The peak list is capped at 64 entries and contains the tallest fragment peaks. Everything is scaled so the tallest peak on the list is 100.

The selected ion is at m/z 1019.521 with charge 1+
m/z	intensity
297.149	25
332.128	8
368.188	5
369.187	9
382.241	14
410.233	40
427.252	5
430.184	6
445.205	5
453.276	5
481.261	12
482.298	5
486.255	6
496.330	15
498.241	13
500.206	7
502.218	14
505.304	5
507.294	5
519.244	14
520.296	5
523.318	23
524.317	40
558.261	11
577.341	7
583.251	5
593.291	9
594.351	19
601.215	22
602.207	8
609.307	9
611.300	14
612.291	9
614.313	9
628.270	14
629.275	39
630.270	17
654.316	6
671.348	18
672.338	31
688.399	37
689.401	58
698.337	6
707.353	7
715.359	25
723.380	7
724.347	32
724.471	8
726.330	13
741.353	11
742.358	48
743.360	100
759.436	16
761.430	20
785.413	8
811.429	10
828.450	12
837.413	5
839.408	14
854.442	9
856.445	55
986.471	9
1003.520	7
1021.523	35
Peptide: MEAPAQLLF
Estimated probability: 85%
Modified residues: none
Theoretical neutral mass: 1018.5158 Da
Intensity explained: 10%
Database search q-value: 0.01
Stretches of unproven order: M1-E2, P4-A5
Fragment annotation:
  688.40 y6
  759.44 y7
  332.13 b3
  500.21 b5
  628.27 b6
  741.35 b7
  854.44 b8
  837.41 b8-NH3

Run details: Organism of origin: Homo sapiens. Experimental condition: material: pleural effusion cells; clinical group: epithelioid malignant pleural mesothelioma; extract: HLA class I peptides (W6/32 immunoprecipitation). These peptides were analyzed without prior protease digestion. The measurements were made on Bruker Daltonics timsTOF series.